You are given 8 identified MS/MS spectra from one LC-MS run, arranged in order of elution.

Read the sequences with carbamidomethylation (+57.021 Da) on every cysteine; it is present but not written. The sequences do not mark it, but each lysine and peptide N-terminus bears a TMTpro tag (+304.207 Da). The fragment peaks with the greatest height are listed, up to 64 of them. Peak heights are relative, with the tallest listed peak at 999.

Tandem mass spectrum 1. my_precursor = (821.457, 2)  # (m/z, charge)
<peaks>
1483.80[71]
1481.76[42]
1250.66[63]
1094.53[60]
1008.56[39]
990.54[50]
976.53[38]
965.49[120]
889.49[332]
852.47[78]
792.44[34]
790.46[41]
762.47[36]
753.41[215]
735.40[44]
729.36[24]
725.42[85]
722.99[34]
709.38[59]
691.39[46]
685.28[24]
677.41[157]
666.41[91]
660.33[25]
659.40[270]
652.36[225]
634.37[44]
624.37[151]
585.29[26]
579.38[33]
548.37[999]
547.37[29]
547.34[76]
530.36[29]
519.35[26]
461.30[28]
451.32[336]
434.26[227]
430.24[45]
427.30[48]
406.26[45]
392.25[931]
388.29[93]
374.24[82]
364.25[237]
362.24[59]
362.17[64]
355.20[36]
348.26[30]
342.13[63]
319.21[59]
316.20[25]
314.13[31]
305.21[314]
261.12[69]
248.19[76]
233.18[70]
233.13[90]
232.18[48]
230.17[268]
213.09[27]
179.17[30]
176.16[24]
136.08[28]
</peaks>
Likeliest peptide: SPYTPDEPK
Probability: 0.90
Close rivals: n/a
Assignments: 136.08 = Imm-Y, 213.09 = internal PD, 233.13 = internal PY-CO, 261.12 = internal PY, 305.21 = intact tag, 314.13 = internal TPD, 342.13 = internal PDE, 362.17 = internal PYT, 364.25 = a1, 392.25 = b1, 451.32 = y1, 461.30 = a2, 530.36 = y2-H2O, 548.37 = y2, 624.37 = a3, 652.36 = b3, 659.40 = y3-H2O, 677.41 = y3, 725.42 = a4, 735.40 = b4-H2O, 753.41 = b4, 792.44 = y4, 889.49 = y5, 965.49 = b6, 990.54 = y6, 1094.53 = b7, 1250.66 = y8
Looks chimeric with: EISGVGESQK (2+, m/z 821.47): 547.34 = b2, 579.38 = y2, 634.37 = b3, 666.41 = y3, 691.39 = b4, 790.46 = b5, 852.47 = y5, 976.53 = b7, 1008.56 = y7

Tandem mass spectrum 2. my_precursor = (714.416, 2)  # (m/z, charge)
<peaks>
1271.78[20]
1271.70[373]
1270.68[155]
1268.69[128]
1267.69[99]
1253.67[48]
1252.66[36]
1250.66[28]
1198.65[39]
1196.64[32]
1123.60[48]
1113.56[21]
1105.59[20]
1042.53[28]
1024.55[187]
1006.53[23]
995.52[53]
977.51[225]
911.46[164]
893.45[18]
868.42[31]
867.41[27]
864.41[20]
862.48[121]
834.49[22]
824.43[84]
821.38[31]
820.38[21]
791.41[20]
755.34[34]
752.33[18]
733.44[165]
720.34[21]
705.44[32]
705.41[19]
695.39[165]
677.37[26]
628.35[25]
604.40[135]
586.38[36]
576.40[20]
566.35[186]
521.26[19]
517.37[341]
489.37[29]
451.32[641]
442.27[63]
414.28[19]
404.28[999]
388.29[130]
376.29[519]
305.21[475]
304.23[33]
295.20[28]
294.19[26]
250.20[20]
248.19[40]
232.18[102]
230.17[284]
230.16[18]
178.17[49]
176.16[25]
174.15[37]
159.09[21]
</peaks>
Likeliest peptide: VLSEEDK
Probability: 0.99
Close rivals: n/a
Assignments: 305.21 = intact tag, 376.29 = a1, 404.28 = b1, 451.32 = y1, 489.37 = a2, 517.37 = b2, 566.35 = y2, 576.40 = a3, 586.38 = b3-H2O, 604.40 = b3, 677.37 = y3-H2O, 695.39 = y3, 705.41 = p-H2O^2+, 705.44 = a4, 733.44 = b4, 824.43 = y4, 834.49 = a5, 862.48 = b5, 893.45 = y5-H2O, 911.46 = y5, 977.51 = b6, 1006.53 = y6-H2O, 1024.55 = y6

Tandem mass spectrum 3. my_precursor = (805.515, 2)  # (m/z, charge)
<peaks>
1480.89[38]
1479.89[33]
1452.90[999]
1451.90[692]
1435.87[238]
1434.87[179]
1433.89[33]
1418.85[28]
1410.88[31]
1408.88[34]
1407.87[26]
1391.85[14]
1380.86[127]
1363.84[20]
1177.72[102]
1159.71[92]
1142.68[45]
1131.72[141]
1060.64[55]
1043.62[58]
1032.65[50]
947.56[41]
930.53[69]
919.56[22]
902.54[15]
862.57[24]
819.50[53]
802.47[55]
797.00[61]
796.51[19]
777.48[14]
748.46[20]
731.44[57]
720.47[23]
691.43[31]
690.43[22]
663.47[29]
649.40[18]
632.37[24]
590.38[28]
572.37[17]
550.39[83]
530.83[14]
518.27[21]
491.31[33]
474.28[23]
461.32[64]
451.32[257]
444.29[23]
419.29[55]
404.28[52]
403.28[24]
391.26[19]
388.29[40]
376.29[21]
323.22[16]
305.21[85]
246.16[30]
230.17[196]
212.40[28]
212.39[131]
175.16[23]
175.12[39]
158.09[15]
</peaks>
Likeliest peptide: RSTVAQLVK
Probability: 0.99
Close rivals: n/a
Assignments: 305.21 = intact tag, 451.32 = y1, 461.32 = b1, 474.28 = b6^2+, 530.83 = b7^2+, 550.39 = y2, 632.37 = b3-NH3, 649.40 = b3, 663.47 = y3, 720.47 = a4, 731.44 = b4-NH3, 748.46 = b4, 796.51 = p-H2O^2+, 797.00 = p-NH3^2+, 802.47 = b5-NH3, 819.50 = b5, 862.57 = y5, 919.56 = a6, 930.53 = b6-NH3, 947.56 = b6, 1032.65 = a7, 1043.62 = b7-NH3, 1060.64 = b7, 1131.72 = a8, 1142.68 = b8-NH3, 1159.71 = b8

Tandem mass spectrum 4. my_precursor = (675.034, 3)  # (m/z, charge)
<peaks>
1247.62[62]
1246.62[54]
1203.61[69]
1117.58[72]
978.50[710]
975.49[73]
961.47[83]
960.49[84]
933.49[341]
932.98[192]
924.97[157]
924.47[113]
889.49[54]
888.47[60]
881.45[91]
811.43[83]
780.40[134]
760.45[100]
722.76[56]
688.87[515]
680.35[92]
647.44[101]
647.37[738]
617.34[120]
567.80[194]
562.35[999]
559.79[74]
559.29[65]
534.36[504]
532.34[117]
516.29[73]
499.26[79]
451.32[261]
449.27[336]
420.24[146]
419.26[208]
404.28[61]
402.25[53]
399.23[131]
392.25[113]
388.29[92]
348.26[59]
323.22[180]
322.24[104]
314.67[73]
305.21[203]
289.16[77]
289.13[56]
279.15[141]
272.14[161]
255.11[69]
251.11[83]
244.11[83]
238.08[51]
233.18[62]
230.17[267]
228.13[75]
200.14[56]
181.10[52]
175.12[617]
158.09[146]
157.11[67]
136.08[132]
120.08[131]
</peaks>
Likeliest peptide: NLDIERPTYTNLNR
Probability: 0.99
Close rivals: n/a
Assignments: 136.08 = Imm-Y, 157.11 = y1-H2O, 158.09 = y1-NH3, 175.12 = y1, 200.14 = internal NL-CO, 228.13 = internal NL, 272.14 = y2-NH3, 289.16 = y2, 305.21 = intact tag, 399.23 = internal IER, 402.25 = y3, 419.26 = b1, 499.26 = y4-NH3, 516.29 = y4, 532.34 = b2, 559.29 = y9-NH3^2+, 559.79 = y9-NH3^2+ isotope, 567.80 = y9^2+, 617.34 = y5, 647.37 = b3, 680.35 = y11-NH3^2+, 688.87 = y11^2+, 760.45 = b4, 780.40 = y6, 811.43 = b11^2+, 881.45 = y7, 889.49 = b5, 960.49 = y8-H2O, 961.47 = y8-NH3, 978.50 = y8, 1117.58 = y9-NH3, 1246.62 = y10-NH3, 1247.62 = y10-NH3 isotope

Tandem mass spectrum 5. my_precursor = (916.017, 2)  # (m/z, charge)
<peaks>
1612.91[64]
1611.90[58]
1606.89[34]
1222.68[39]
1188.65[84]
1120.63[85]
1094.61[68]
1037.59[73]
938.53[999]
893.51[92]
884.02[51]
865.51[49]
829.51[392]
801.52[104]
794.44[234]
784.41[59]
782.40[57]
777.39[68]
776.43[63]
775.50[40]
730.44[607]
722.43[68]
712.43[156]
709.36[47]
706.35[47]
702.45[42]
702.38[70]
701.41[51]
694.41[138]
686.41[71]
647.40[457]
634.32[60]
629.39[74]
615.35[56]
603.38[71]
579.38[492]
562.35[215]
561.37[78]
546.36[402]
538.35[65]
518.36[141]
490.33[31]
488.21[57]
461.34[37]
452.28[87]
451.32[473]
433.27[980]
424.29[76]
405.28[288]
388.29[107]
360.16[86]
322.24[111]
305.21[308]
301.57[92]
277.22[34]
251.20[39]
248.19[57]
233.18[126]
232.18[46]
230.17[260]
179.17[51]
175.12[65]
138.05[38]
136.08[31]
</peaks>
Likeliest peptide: QITM(ox)VPFDQK
Probability: 0.99
Close rivals: n/a
Assignments: 305.21 = intact tag, 360.16 = internal PFD, 405.28 = a1, 433.27 = b1, 451.32 = y1, 488.21 = internal PFDQ, 518.36 = a2, 546.36 = b2, 561.37 = y2-H2O, 562.35 = y2-NH3, 579.38 = y2, 629.39 = b3-H2O, 647.40 = b3, 694.41 = y3, 730.44 = b4-CH4SO, 776.43 = b4-H2O, 794.44 = b4, 829.51 = b5-CH4SO, 865.51 = a5, 884.02 = p-CH4SO^2+, 893.51 = b5, 938.53 = y5, 1037.59 = y6, 1120.63 = y7-CH4SO, 1188.65 = b8-CH4SO

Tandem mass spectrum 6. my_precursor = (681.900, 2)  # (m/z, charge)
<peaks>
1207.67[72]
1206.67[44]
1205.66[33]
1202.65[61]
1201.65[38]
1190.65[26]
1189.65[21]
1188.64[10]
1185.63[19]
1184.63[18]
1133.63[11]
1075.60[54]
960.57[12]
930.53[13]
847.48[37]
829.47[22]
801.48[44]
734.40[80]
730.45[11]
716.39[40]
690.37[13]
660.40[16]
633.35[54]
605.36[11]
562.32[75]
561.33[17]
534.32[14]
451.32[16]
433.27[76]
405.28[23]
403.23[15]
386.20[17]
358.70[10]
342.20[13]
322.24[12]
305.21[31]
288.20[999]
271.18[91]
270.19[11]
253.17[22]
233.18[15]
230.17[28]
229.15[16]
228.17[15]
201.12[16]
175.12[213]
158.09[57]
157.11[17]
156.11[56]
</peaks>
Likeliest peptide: QEATLLDLR
Probability: 0.99
Close rivals: n/a
Assignments: 157.11 = y1-H2O, 158.09 = y1-NH3, 175.12 = y1, 270.19 = y2-H2O, 271.18 = y2-NH3, 288.20 = y2, 305.21 = intact tag, 342.20 = internal LLD, 386.20 = y3-NH3, 403.23 = y3, 405.28 = a1, 433.27 = b1, 534.32 = a2, 562.32 = b2, 605.36 = a3, 633.35 = b3, 716.39 = b4-H2O, 730.45 = y6, 734.40 = b4, 801.48 = y7, 829.47 = b5-H2O, 847.48 = b5, 930.53 = y8, 960.57 = b6, 1075.60 = b7

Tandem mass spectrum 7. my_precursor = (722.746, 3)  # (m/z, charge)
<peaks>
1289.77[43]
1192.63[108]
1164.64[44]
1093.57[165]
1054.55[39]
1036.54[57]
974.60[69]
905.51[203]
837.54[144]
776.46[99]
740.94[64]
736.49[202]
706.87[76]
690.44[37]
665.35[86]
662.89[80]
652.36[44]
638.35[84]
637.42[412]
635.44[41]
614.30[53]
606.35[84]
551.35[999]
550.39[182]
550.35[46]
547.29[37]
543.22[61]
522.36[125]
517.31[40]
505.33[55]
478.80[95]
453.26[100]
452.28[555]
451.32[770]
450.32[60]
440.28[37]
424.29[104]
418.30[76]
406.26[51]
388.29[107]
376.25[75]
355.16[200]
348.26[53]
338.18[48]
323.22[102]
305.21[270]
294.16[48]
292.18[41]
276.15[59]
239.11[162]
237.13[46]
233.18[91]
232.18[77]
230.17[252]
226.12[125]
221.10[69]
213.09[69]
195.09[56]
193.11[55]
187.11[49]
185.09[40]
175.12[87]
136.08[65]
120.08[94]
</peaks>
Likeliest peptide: FVPQEMGVHTVSVK
Probability: 0.99
Close rivals: n/a
Assignments: 120.08 = Imm-F, 187.11 = internal VS, 221.10 = internal HT-H2O, 226.12 = internal PQ, 237.13 = internal VH, 239.11 = internal HT, 294.16 = internal GVH, 305.21 = intact tag, 338.18 = internal VHT, 355.16 = internal PQE, 424.29 = a1, 451.32 = y1, 452.28 = b1, 478.80 = y6-H2O^2+, 543.22 = internal PQEMG, 550.39 = y2, 551.35 = b2, 637.42 = y3, 665.35 = b9^2+, 706.87 = b10-H2O^2+, 736.49 = y4, 776.46 = b4, 837.54 = y5, 905.51 = b5, 974.60 = y6, 1036.54 = b6, 1093.57 = b7, 1164.64 = a8, 1192.63 = b8

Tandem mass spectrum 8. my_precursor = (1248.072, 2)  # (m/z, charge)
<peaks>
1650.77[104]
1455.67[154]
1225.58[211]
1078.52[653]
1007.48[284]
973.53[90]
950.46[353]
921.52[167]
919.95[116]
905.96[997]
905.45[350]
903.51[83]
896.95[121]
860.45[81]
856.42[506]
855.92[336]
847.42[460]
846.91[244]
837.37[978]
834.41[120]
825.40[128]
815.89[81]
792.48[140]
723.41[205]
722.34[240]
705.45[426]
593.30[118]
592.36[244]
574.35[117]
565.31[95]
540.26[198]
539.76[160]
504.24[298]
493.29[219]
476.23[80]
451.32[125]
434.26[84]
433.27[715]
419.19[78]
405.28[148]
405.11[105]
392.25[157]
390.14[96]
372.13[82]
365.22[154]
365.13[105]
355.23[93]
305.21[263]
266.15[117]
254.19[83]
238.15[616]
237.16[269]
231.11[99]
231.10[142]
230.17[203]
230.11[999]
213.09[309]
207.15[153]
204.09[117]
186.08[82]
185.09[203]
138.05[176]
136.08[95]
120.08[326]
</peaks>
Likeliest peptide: QCEDLGAFTETM(ox)VVFGCPN
Probability: 0.90
Close rivals: n/a
Assignments: 120.08 = Imm-F, 213.09 = y2-NH3, 230.11 = y2, 305.21 = intact tag, 365.13 = internal FGC, 372.13 = y3-H2O, 390.14 = y3, 405.11 = internal CED, 405.28 = a1, 433.27 = b1, 565.31 = a2, 593.30 = b2, 722.34 = b3, 837.37 = b4, 950.46 = b5, 1007.48 = b6, 1078.52 = b7, 1225.58 = b8, 1455.67 = b10

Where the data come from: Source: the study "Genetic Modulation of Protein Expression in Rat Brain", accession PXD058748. Material from Rattus norvegicus was analysed. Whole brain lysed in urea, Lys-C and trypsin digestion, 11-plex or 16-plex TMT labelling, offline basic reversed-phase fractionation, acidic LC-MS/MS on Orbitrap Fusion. Sample details: material: whole brain. Peptides were produced with trypsin as the protease. Instrument and fragmentation method: Orbitrap Fusion, HCD.